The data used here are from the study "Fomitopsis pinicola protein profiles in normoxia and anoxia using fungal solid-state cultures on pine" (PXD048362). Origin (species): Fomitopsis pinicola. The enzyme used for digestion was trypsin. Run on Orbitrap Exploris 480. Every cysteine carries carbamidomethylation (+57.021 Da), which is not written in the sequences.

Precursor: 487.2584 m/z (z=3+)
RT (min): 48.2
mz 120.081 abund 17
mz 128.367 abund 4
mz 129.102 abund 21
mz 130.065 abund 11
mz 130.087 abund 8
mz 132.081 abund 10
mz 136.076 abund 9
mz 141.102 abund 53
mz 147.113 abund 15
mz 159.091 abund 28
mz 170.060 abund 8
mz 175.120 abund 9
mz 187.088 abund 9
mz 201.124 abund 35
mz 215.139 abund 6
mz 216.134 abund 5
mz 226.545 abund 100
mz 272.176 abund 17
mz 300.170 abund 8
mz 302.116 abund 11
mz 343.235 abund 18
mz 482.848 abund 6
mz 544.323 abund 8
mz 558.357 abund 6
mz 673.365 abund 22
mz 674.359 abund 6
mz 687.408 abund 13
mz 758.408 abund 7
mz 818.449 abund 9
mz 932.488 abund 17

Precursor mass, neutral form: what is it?
1458.753 Da. Working: subtract the proton mass 1.00728 from the m/z, then multiply by 3.

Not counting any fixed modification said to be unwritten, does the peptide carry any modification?
No, nothing to report.

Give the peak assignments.
y1 (147.113) | y3 (343.235) | y5 (558.357) | y6 (687.408) | y7 (818.449) | y8 (932.488) | b2 (300.170) | y1-H2O (129.102) | y1-NH3 (130.087) | a2 (272.176) | imm(W) (159.091)

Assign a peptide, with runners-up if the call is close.
IWDINMESKPVK
Chance of being right: 99%